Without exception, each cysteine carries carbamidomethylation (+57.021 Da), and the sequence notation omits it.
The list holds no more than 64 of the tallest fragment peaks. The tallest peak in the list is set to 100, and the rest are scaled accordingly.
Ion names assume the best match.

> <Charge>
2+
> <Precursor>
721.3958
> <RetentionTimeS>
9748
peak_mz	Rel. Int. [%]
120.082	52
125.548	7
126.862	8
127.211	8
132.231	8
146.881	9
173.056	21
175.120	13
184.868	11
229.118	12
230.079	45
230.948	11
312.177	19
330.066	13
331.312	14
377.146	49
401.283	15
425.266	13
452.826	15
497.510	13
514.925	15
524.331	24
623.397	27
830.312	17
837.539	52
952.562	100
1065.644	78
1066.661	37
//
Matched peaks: 175.120 (y1) | 312.177 (y2) | 425.266 (y3) | 524.331 (y4) | 623.397 (y5) | 837.539 (y7) | 952.562 (y8) | 1065.644 (y9) | 173.056 (b1) | 230.079 (b2) | 377.146 (b3) | 229.118 (internal LD) | 120.082 (Imm-F)
Suggested sequence: [Carbamyl]-EGFLDTLVVLHR
Estimated confidence: 99%
Other possibilities: none found
Calculated mass: 1440.7725 Da
Mass error: +3.1 ppm
Matched intensity: 72%

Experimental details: Organism: Homo sapiens. Recorded for this sample: run type: fraction series; strain: HEK293; material: cells; dose: 250 µg peptide; fraction: 02. Digestion enzyme: trypsin. Fragmented using HCD.